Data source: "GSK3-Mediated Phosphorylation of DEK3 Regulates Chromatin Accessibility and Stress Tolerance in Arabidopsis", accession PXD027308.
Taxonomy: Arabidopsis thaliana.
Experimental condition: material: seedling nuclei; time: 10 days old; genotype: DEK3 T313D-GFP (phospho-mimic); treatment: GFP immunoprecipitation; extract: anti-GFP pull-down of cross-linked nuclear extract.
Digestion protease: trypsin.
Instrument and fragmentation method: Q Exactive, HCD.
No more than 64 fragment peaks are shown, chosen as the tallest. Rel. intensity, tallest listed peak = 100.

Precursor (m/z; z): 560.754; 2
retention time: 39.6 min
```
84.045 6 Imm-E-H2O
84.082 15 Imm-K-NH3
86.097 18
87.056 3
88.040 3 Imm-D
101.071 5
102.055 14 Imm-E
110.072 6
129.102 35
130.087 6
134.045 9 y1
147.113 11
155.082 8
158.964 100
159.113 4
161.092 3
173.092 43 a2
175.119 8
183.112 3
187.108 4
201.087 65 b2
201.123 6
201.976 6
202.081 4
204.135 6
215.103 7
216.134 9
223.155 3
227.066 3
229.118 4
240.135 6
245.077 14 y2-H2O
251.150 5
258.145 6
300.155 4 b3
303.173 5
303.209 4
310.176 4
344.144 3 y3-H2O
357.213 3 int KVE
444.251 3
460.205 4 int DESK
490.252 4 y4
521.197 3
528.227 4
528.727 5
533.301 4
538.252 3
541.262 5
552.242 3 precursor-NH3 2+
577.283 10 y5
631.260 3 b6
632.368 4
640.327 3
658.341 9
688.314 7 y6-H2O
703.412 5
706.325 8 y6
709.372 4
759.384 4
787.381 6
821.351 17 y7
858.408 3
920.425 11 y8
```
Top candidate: AEVDESKVED
Chance of being right: 0.99
Not ruled out: none in contention
Modifications: none
Elemental formula: C45H73N11O22
Theoretical neutral mass: 1119.4932 Da
Share of listed intensity explained: 41%
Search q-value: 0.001
Neutral mass: 1119.493 Da
Specificity: one end was not made by the enzyme
Residues whose order the peaks leave open: A1-E2, K7-E9